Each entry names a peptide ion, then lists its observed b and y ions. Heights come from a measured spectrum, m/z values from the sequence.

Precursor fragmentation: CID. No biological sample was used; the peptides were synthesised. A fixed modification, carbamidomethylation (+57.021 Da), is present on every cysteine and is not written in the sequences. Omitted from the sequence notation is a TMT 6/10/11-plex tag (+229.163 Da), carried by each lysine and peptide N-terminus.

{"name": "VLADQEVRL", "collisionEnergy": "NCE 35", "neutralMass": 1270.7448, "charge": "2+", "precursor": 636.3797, "x": [288.203, 329.239, 387.271, 442.323, 472.264, 513.360, 516.314, 570.832, 644.373, 756.445, 759.400, 830.437, 885.488, 943.521, 984.556], "height": [30, 280, 839, 210, 20, 250, 30, 659, 999, 150, 80, 210, 999, 410, 130], "ann": ["y2", "b1", "y3", "b2", "y8++", "b3", "y4", "b8++", "y5", "b5", "y6", "y7", "b6", "y8", "b7"]}

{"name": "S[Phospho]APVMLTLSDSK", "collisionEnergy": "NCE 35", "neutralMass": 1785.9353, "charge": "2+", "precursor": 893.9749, "x": [376.276, 397.169, 440.253, 463.308, 468.206, 562.315, 565.258, 578.335, 611.849, 660.376, 664.327, 665.367, 695.894, 778.451, 795.367, 879.498, 908.451, 992.583, 1009.499, 1122.583, 1123.623, 1209.615, 1222.691, 1319.744, 1324.642, 1390.781, 1411.674], "height": [260, 160, 30, 999, 90, 30, 20, 110, 20, 70, 180, 390, 40, 240, 340, 320, 140, 370, 20, 30, 260, 20, 60, 849, 420, 400, 90], "ann": ["y1", "b1", "y6++", "y2", "b2", "y8++", "b3", "y3", "y9++", "y10++", "b4", "y4", "y11++", "y5", "b5", "y6", "b6", "y7", "b7", "b8", "y8", "b9", "y9", "y10", "b10", "y11", "b11"]}

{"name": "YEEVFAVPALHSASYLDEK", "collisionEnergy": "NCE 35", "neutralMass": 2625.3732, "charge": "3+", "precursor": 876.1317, "x": [376.276, 393.234, 492.266, 505.318, 522.276, 527.785, 571.301, 620.345, 639.830, 651.319, 696.372, 731.891, 733.429, 743.401, 750.387, 780.417, 786.917, 822.435, 829.951, 865.470, 865.951, 896.493, 897.456, 939.004, 947.483, 968.493, 983.525, 988.538, 1004.025, 1053.059, 1054.562, 1061.538, 1067.561, 1117.581, 1126.060, 1141.594, 1164.614, 1235.651, 1278.653, 1348.735, 1391.737, 1462.774, 1485.794, 1559.827], "height": [190, 20, 30, 390, 50, 10, 20, 270, 270, 110, 70, 10, 310, 430, 250, 559, 460, 240, 90, 60, 50, 300, 270, 280, 100, 549, 400, 40, 210, 60, 390, 290, 999, 30, 100, 589, 30, 280, 220, 150, 30, 10, 20, 100], "ann": ["y1", "b1", "y6++", "y2", "b2", "y7++", "y8++", "y3", "y9++", "b3", "y10++", "y11++", "y4", "b11++", "b4", "y12++", "b12++", "b13++", "y13++", "y14++", "b14++", "y5", "b5", "y15++", "b15++", "b6", "y6", "y16++", "b16++", "y17++", "y7", "b17++", "b7", "y18++", "b18++", "y8", "b8", "b9", "y9", "b10", "y10", "y11", "b11", "y12"]}

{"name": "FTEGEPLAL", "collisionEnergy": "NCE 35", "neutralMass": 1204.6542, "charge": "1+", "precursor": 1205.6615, "x": [377.239, 413.276, 478.286, 607.329, 664.350, 793.393, 829.430, 890.446, 1003.530, 1074.567], "height": [30, 10, 40, 150, 120, 999, 20, 70, 350, 579], "ann": ["b1", "y4", "b2", "b3", "b4", "b5", "y8", "b6", "b7", "b8"]}

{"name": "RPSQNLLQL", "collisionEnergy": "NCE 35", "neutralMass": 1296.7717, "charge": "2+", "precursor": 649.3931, "x": [260.160, 373.245, 386.271, 406.732, 463.274, 519.817, 570.356, 583.846, 600.372, 698.415, 812.458, 912.515, 925.542, 1038.626], "height": [30, 10, 100, 170, 360, 370, 120, 999, 10, 30, 50, 70, 130, 320], "ann": ["y2", "y3", "b1", "b5++", "b6++", "b7++", "b3", "b8++", "y5", "b4", "b5", "y8", "b6", "b7"]}